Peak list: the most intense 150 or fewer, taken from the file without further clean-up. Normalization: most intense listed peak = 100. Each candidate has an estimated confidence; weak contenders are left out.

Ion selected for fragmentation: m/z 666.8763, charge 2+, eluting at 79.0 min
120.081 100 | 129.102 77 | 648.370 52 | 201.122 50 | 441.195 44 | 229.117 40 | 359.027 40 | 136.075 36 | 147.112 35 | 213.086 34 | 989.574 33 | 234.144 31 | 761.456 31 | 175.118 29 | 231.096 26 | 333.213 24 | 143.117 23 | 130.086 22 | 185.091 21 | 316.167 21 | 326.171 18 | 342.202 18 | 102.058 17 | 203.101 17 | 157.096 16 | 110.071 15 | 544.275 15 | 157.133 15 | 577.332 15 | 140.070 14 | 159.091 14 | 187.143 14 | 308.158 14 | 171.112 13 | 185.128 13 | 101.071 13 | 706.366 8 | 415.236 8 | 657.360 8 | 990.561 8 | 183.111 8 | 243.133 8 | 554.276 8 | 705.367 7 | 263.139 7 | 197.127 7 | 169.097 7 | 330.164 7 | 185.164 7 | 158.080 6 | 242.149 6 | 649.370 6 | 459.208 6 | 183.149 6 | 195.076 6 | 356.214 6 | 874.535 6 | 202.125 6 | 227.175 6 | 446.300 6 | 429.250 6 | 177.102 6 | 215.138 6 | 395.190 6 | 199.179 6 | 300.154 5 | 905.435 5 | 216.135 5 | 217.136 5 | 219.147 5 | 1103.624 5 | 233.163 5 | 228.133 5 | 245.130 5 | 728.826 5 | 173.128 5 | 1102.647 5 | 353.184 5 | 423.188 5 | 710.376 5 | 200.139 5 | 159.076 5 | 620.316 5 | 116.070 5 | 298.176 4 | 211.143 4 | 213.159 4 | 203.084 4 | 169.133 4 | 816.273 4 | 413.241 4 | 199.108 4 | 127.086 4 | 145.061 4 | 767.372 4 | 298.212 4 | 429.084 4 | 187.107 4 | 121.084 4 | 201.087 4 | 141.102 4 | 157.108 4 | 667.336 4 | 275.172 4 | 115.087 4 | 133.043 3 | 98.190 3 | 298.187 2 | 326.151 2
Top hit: ETIDLIAMIVSK
ID confidence: firm
Also possible: none in contention
Mods: none
Elemental formula: C59H105N13O19S
Calculated mass: 1331.7370 Da
Mass error: +0.8 ppm
Intensity explained: 41%
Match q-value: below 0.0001
Source protein: phosphoenolpyruvate carboxylase (ptpepc1, F1SXA1)
Residues the ladder does not order: E1-T2
Assignments:
147.112 → y1
234.144 → y2
333.213 → y3
446.300 → y4
577.332 → y5
648.370 → y6
761.456 → y7
874.535 → y8
989.574 → y9
1102.647 → y10
231.096 → b2
459.208 → b4
129.102 → y1-H2O
130.086 → y1-NH3
216.135 → y2-H2O
213.086 → b2-H2O
326.171 → b3-H2O
441.195 → b4-H2O
554.276 → b5-H2O
203.101 → a2
298.212 → internal-LIA
316.167 → internal-IAM
330.164 → internal-TID
342.202 → internal-IDL
413.241 → internal-DLIA
415.236 → internal-AMIV
429.250 → internal-LIAM
649.370 → y6 isotope

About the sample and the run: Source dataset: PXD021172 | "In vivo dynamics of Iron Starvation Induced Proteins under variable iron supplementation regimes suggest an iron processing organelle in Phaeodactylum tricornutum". Source organism: Phaeodactylum tricornutum. Conditions of this sample: material: cells. The digestion used trypsin. These spectra were measured on Q Exactive Plus.